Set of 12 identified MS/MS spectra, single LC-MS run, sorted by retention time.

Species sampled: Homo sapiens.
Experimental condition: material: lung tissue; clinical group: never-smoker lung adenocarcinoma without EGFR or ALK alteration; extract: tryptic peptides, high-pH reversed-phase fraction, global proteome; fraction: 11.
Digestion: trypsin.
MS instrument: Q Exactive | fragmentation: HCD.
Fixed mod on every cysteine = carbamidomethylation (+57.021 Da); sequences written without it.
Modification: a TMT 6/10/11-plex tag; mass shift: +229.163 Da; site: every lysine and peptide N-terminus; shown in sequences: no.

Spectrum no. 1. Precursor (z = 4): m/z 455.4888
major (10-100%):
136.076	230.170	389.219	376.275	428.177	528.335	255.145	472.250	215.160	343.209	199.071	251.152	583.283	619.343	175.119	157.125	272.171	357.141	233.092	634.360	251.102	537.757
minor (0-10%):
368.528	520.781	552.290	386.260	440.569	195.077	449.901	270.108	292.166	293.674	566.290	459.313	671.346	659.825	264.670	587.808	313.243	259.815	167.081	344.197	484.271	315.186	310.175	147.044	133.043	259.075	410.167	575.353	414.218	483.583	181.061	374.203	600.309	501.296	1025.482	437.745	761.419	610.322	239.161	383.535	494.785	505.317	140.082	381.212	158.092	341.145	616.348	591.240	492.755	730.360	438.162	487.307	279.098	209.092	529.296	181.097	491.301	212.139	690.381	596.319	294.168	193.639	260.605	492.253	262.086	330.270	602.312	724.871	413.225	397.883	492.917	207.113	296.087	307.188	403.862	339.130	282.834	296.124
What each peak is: y1 (175.119) | y2 (272.171) | y3 (343.209) | y4 (472.250) | y5 (600.309) | y6 (671.346) | y9 (1025.482) | y11^2+ (659.825) | b1^2+ (193.639) | b2 (501.296) | b2^2+ (251.152) | b6^2+ (494.785) | b7^3+ (383.535) | b8^2+ (610.322) | b9^3+ (449.901) | b10^3+ (492.917) | y1-NH3 (158.092) | y2-NH3 (255.145) | y5-NH3 (583.283) | b2-NH3 (484.271) | b4-NH3^2+ (389.219) | b5-NH3^2+ (437.745) | b7-NH3^2+ (566.290) | b10-NH3^2+ (730.360) | C(cam) immonium (133.043) | tag ion (230.170)
Sequence: RDHRPPCAQEAPR
Estimated probability: 99%
Calculated mass: 1817.9270 Da | Matched intensity: 33% | Backbone bonds with an ion: 10 of 12 | Protein match: Sequestosome-1 (SQSTM1, Q13501) | Order taken from the database: H3-R4

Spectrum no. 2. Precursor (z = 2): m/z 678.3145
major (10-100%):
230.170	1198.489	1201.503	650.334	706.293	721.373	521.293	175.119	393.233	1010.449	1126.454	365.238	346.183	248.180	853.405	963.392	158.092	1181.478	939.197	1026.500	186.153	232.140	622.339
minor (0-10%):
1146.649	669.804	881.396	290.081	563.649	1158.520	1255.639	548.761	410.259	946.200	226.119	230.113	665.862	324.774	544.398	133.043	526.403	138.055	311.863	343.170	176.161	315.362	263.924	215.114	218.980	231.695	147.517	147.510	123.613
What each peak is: y1 (175.119) | y2 (232.140) | y3 (346.183) | y6 (706.293) | y8 (963.392) | b1 (393.233) | b2 (521.293) | b3 (650.334) | b4 (721.373) | b5 (881.396) | b6 (1010.449) | y1-NH3 (158.092) | y2-NH3 (215.114) | a1 (365.238) | a3 (622.339) | a5 (853.405) | precursor-NH3^2+ (669.804) | C(cam) immonium (133.043) | tag ion (230.170)
Sequence: YQEACENGR
Estimated probability: 99%
Calculated mass: 1354.6139 Da | Matched intensity: 55% | Backbone bonds with an ion: 8 of 8 | Protein match: General transcription and DNA repair factor IIH helicase subunit XPD (ERCC2, P18074) | Order taken from the database: none

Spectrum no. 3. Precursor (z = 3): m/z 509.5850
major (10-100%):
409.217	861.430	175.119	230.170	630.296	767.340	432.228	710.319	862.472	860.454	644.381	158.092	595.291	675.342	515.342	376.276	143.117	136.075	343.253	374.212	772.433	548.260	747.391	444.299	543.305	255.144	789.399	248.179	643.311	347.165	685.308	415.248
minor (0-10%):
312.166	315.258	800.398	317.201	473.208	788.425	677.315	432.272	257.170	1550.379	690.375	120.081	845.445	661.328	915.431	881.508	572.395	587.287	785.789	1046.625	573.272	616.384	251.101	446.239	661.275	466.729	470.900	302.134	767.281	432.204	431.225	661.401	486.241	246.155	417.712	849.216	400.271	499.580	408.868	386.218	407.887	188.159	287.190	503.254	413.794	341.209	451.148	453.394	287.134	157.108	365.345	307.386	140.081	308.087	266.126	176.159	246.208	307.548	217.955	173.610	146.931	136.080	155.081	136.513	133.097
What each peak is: y1 (175.119) | y3 (347.165) | y8^2+ (409.217) | y9^2+ (466.729) | y10^2+ (548.260) | b1 (317.201) | b2 (432.228) | b3 (595.291) | b4 (710.319) | b5 (767.340) | y1-H2O (157.108) | y1-NH3 (158.092) | y4-NH3 (486.241) | y5-NH3 (573.272) | y6-NH3 (630.296) | y8-NH3 (800.398) | y9-NH3 (915.431) | DYDG internal (451.148) | Y immonium (136.075) | tag ion (230.170)
Sequence: SDYDGIGSRGDR
Estimated probability: 99%
Calculated mass: 1525.7324 Da | Matched intensity: 47% | Backbone bonds with an ion: 7 of 11 | Protein match: ATP-dependent RNA helicase DDX3X (DDX3X, O00571) | Order taken from the database: I6-R9, G10-D11
Likely co-fragmented peptide: LTAEQAR, 2+, precursor 509.30. Ions: y2 (246.155) | y3 (374.212) | b2 (444.299) | y4 (503.254) | b3 (515.342) | b4 (644.381) | y6 (675.342)

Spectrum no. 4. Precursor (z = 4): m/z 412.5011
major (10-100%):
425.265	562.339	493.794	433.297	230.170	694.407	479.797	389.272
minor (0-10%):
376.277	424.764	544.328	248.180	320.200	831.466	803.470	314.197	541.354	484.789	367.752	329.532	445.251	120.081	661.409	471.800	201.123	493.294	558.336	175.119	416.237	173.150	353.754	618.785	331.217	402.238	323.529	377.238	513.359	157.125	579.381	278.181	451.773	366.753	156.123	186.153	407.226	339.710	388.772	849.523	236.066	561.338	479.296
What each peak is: y1 (376.277) | y2 (433.297) | y3 (562.339) | y4 (661.409) | b1 (377.238) | b2^2+ (367.752) | b3 (849.523) | b3^2+ (425.265) | b4^2+ (493.794) | b4^3+ (329.532) | y3-H2O (544.328) | b4-H2O^2+ (484.789) | F immonium (120.081) | tag ion (230.170)
Sequence: FKDHVEGK
Estimated probability: 99%
Calculated mass: 1645.9760 Da | Matched intensity: 67% | Backbone bonds with an ion: 7 of 7 | Protein match: Puromycin-sensitive aminopeptidase (NPEPPS, P55786) | Order taken from the database: none

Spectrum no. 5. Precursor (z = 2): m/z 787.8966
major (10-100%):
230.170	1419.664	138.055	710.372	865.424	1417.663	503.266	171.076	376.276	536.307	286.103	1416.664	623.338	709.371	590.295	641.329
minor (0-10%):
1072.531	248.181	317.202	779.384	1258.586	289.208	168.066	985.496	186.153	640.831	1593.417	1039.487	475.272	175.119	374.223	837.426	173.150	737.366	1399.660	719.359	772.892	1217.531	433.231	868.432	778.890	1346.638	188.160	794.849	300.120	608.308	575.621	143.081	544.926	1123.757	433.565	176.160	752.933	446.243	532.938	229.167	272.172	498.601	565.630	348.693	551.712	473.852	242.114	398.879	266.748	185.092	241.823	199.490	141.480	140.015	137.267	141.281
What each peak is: y1 (376.276) | y2 (536.307) | y3 (623.338) | y4 (710.372) | y6 (985.496) | y7 (1072.531) | y9 (1258.586) | b1 (317.202) | b2 (374.223) | b3 (503.266) | b4 (590.295) | b5 (737.366) | b6 (865.424) | b8 (1039.487) | b5-H2O (719.359) | a1 (289.208) | a3 (475.272) | a5 (709.371) | a6 (837.426) | precursor-H2O^2+ (778.890) | precursor-NH3^2+ (779.384) | tag ion (230.170)
Sequence: SGESFQSSCK
Estimated probability: 99%
Calculated mass: 1573.7812 Da | Matched intensity: 48% | Backbone bonds with an ion: 9 of 9 | Protein match: CCN family member 2 (CCN2, P29279) | Order taken from the database: none

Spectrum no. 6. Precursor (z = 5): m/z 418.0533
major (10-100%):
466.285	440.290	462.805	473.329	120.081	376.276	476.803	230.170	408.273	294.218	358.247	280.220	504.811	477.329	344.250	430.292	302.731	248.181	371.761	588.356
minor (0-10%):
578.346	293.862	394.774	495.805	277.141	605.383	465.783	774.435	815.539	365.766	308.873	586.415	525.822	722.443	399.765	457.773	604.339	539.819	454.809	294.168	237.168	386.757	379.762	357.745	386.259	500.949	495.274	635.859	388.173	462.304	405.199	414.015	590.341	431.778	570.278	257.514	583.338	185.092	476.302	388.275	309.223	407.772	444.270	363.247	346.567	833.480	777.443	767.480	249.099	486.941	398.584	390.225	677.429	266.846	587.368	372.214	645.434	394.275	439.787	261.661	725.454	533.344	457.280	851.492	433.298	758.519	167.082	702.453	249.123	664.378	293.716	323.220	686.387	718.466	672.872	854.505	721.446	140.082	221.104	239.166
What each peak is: y1 (376.276) | y2 (473.329) | y2^2+ (237.168) | y3 (586.415) | y4^2+ (371.761) | y5^2+ (440.290) | y5^3+ (293.862) | y6^2+ (504.811) | y7^2+ (578.346) | y8^2+ (635.859) | y9^2+ (686.387) | b1^2+ (294.218) | b2^2+ (358.247) | b4^2+ (466.285) | b5^2+ (539.819) | b6^2+ (604.339) | b7^2+ (672.872) | b8^3+ (500.949) | y4-NH3^2+ (363.247) | y5-NH3^2+ (431.778) | y6-H2O^2+ (495.805) | b3-H2O^2+ (399.765) | b4-H2O^2+ (457.280) | b4-NH3^2+ (457.773) | HR internal (294.168) | FEHR internal (570.278) | F immonium (120.081) | tag ion (230.170)
Sequence: KQTDFEHRIPK
Estimated probability: 99%
Calculated mass: 2085.2303 Da | Matched intensity: 54% | Backbone bonds with an ion: 10 of 10 | Protein match: ATP-dependent 6-phosphofructokinase, platelet type (PFKP, Q01813) | Order taken from the database: none

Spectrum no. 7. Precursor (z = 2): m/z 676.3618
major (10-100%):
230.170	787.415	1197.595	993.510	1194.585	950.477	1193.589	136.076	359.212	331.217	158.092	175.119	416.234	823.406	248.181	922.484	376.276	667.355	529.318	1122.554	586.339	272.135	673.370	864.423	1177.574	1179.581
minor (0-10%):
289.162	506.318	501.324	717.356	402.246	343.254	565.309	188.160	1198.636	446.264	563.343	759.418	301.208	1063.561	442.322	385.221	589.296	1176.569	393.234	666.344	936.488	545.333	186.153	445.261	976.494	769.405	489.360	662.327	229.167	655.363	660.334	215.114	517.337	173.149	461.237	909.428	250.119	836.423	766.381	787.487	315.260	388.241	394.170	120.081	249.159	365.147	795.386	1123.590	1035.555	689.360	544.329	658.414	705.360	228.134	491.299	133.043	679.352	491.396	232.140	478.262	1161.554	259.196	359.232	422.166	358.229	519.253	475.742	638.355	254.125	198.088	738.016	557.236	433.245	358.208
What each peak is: y1 (175.119) | y2 (232.140) | y3 (289.162) | y4 (402.246) | y5 (565.309) | y6 (679.352) | y7 (766.381) | y8 (823.406) | y9 (936.488) | y10 (993.510) | b1 (359.212) | b2 (416.234) | b3 (529.318) | b4 (586.339) | b5 (673.370) | b6 (787.415) | b7 (950.477) | b8 (1063.561) | y1-NH3 (158.092) | y2-NH3 (215.114) | y3-NH3 (272.135) | y4-NH3 (385.221) | y6-NH3 (662.327) | b5-H2O (655.363) | b6-H2O (769.405) | a1 (331.217) | a2 (388.241) | a3 (501.324) | a6 (759.418) | a7 (922.484) | precursor-H2O^2+ (667.355) | GLG internal (228.134) | SNY internal (365.147) | GSNY internal (422.166) | Y immonium (136.076) | tag ion (230.170)
Sequence: EGLGSNYLGGR
Estimated probability: 99%
Calculated mass: 1350.7095 Da | Matched intensity: 59% | Backbone bonds with an ion: 10 of 10 | Protein match: FAD-dependent oxidoreductase domain-containing protein 1 (FOXRED1, Q96CU9) | Order taken from the database: none

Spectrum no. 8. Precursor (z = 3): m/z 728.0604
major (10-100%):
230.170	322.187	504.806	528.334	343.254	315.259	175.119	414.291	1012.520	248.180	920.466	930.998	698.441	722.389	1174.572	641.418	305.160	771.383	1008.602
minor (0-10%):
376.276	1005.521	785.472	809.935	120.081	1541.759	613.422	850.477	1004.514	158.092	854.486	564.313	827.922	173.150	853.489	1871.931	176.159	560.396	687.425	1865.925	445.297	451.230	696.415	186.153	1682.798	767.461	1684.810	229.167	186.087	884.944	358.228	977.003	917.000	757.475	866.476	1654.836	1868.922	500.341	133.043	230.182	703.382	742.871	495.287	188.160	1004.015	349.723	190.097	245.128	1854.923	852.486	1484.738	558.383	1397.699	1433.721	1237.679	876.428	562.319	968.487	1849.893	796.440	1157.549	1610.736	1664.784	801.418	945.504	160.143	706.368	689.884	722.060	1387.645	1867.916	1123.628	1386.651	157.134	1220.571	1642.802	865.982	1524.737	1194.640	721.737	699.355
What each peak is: y1 (175.119) | y2 (322.187) | y3 (451.230) | y4 (564.313) | y6 (1008.602) | y6^2+ (504.806) | y7 (1123.628) | y7^2+ (562.319) | y8 (1237.679) | y9 (1397.699) | y9^2+ (699.355) | y10 (1484.738) | y10^2+ (742.871) | y11 (1541.759) | y11^2+ (771.383) | y12 (1654.836) | y12^2+ (827.922) | y13^2+ (884.944) | y14^2+ (920.466) | b1 (343.254) | b2 (414.291) | b3 (528.334) | b4 (641.418) | b5 (698.441) | b6 (785.472) | b7 (945.504) | b9 (1174.572) | b11^2+ (809.935) | b12^2+ (866.476) | b13^2+ (930.998) | y1-NH3 (158.092) | y2-NH3 (305.160) | y11-NH3 (1524.737) | y13-NH3^2+ (876.428) | b6-H2O (767.461) | b9-NH3 (1157.549) | b11-NH3^2+ (801.418) | a1 (315.259) | a3 (500.341) | a4 (613.422) | a6 (757.475) | precursor-H2O^3+ (722.060) | precursor-NH3^3+ (722.389) | AN internal (186.087) | SK internal (445.297) | SKL internal (558.383) | SKLE internal (687.425) | F immonium (120.081) | C(cam) immonium (133.043) | tag ion (230.170)
Sequence: IANLGSCNDSKLEFR
Estimated probability: 99%
Calculated mass: 2181.1618 Da | Matched intensity: 74% | Backbone bonds with an ion: 13 of 14 | Protein match: Protein S100-A14 (S100A14, Q9HCY8) | Order taken from the database: S10-K11

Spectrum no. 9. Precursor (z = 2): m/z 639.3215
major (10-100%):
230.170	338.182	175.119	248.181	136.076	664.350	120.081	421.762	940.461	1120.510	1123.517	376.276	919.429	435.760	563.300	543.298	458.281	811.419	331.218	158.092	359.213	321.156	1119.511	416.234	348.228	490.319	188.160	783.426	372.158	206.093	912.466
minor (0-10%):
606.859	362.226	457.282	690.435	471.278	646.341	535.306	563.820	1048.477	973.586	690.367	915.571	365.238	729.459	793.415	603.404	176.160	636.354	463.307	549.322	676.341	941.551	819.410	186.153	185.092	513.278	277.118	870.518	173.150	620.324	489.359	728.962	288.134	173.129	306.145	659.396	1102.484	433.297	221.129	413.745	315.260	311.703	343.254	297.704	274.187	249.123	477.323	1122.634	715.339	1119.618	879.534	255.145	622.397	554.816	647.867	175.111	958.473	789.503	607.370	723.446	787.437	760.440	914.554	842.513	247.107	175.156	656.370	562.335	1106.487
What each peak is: y1 (175.119) | y2 (338.182) | y5 (715.339) | y7 (919.429) | b1 (359.213) | b2 (416.234) | b3 (563.300) | b4 (664.350) | b5 (811.419) | b6 (940.461) | y1-NH3 (158.092) | y2-NH3 (321.156) | b4-H2O (646.341) | b5-H2O (793.415) | a1 (331.218) | a3 (535.306) | a4 (636.354) | a5 (783.426) | a6 (912.466) | GFT-H2O internal (288.134) | GFT internal (306.145) | F immonium (120.081) | Y immonium (136.076) | tag ion (230.170)
Sequence: EGFTFEYR
Estimated probability: 99%
Calculated mass: 1276.6291 Da | Matched intensity: 50% | Backbone bonds with an ion: 7 of 7 | Protein match: CCR4-NOT transcription complex subunit 3 (CNOT3, O75175) | Order taken from the database: none

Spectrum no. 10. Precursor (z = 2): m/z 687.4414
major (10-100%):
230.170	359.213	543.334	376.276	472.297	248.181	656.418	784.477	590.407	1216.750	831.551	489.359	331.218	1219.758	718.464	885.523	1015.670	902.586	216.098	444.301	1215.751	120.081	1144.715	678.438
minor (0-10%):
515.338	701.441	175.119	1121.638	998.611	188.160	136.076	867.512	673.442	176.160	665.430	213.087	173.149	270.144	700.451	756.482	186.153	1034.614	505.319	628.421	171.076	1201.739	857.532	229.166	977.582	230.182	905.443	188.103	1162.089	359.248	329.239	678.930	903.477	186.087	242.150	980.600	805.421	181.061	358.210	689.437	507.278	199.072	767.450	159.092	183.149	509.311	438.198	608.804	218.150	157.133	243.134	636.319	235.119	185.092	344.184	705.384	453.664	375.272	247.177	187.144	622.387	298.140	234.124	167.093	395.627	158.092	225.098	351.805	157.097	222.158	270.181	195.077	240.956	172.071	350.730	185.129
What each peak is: y1 (376.276) | y2 (489.359) | y3 (590.407) | y4 (718.464) | y5 (831.551) | y6 (902.586) | y7 (1015.670) | b1 (359.213) | b2 (472.297) | b3 (543.334) | b4 (656.418) | b5 (784.477) | b6 (885.523) | b7 (998.611) | y1-NH3 (359.248) | y4-H2O (700.451) | y4-NH3 (701.441) | y4-H2O^2+ (350.730) | b5-NH3 (767.450) | b6-H2O (867.512) | b7-H2O (980.600) | a1 (331.218) | a2 (444.301) | a3 (515.338) | a4 (628.421) | a5 (756.482) | a6 (857.532) | precursor-H2O^2+ (678.438) | precursor-NH3^2+ (678.930) | LA-CO internal (157.133) | LA internal (185.129) | LQ internal (242.150) | tag ion (230.170)
Sequence: ELALQTLK
Estimated probability: 99%
Calculated mass: 1372.8695 Da | Matched intensity: 68% | Backbone bonds with an ion: 7 of 7 | Protein match: ATP-dependent RNA helicase DDX54 (DDX54, Q8TDD1) | Order taken from the database: none

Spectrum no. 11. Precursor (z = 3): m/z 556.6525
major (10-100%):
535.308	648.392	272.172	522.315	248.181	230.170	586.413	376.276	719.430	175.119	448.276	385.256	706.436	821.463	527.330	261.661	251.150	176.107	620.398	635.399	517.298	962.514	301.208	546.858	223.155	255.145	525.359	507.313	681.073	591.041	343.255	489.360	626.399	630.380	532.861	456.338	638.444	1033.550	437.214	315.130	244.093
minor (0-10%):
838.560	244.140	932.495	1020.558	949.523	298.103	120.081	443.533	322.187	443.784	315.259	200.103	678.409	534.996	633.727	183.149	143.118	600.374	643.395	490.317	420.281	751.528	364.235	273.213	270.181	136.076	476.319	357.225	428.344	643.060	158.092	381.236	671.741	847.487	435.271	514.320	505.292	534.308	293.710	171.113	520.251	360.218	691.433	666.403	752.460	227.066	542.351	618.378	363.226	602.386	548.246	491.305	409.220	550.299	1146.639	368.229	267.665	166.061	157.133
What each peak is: y1 (175.119) | y2 (272.172) | y3 (385.256) | y4 (522.315) | y4^2+ (261.661) | y5 (635.399) | y6 (706.436) | y7 (821.463) | y8 (949.523) | y9 (1020.558) | b1 (301.208) | b2 (448.276) | b3 (535.308) | b4 (648.392) | b5 (719.430) | b6 (847.487) | b7 (962.514) | b8 (1033.550) | b9 (1146.639) | y1-NH3 (158.092) | y2-NH3 (255.145) | y3-NH3 (368.229) | y4-NH3 (505.292) | y5-NH3 (618.378) | y8-NH3 (932.495) | b3-H2O (517.298) | b4-H2O (630.380) | a1 (273.213) | a2 (420.281) | a3 (507.313) | a4 (620.398) | a5 (691.433) | AQ internal (200.103) | LH-CO internal (223.155) | QD internal (244.093) | LH internal (251.150) | AQD internal (315.130) | ALH internal (322.187) | LHI internal (364.235) | ALHI internal (435.271) | DALH internal (437.214) | F immonium (120.081) | tag ion (230.170)
Sequence: AFSIAQDALHIPR
Estimated probability: 99%
Calculated mass: 1666.9358 Da | Matched intensity: 62% | Backbone bonds with an ion: 12 of 12 | Protein match: Calmin (CLMN, Q96JQ2) | Order taken from the database: none

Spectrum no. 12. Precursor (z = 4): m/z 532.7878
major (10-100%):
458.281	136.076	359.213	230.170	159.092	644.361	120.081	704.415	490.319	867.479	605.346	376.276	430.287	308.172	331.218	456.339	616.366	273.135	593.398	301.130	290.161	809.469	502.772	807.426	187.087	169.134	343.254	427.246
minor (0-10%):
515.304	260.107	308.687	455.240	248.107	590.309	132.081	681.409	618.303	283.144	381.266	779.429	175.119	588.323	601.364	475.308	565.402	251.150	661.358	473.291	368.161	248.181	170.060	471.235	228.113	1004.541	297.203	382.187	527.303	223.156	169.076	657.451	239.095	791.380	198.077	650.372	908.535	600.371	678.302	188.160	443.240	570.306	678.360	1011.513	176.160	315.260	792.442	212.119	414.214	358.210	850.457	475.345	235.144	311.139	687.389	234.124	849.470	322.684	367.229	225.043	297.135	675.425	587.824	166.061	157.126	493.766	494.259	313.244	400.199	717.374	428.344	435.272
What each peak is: y1 (376.276) | y2 (490.319) | y3 (605.346) | y4 (704.415) | y5 (867.479) | y6 (1004.541) | y6^2+ (502.772) | y8^2+ (587.824) | y9^2+ (661.358) | b1 (359.213) | b2 (458.281) | b3 (644.361) | b4 (807.426) | b6 (1011.513) | y2-NH3 (473.291) | y3-NH3 (588.323) | y4-NH3 (687.389) | y5-H2O (849.470) | y5-NH3 (850.457) | y6-H2O^2+ (493.766) | y6-NH3^2+ (494.259) | a1 (331.218) | a2 (430.287) | a3 (616.366) | a4 (779.429) | LH-CO internal (223.156) | LH internal (251.150) | HY-CO internal (273.135) | YF-CO internal (283.144) | HY internal (301.130) | GLH internal (308.172) | YF internal (311.139) | YFG internal (368.161) | HYV internal (400.199) | LHY internal (414.214) | FGLH internal (455.240) | GLHY internal (471.235) | F immonium (120.081) | Y immonium (136.076) | W immonium (159.092) | tag ion (230.170)
Sequence: EVWYFGLHYVDNK
Estimated probability: 99%
Calculated mass: 2127.1195 Da | Matched intensity: 73% | Backbone bonds with an ion: 12 of 12 | Protein match: Ezrin (EZR, P15311) | Order taken from the database: none
Likely co-fragmented peptide: LIHPVQFVFLR, 3+, precursor 533.33. Ions: y1 (175.119) | y3 (435.272) | b2 (456.339) | b3 (593.398) | y5 (681.409) | y6 (809.469) | y7 (908.535)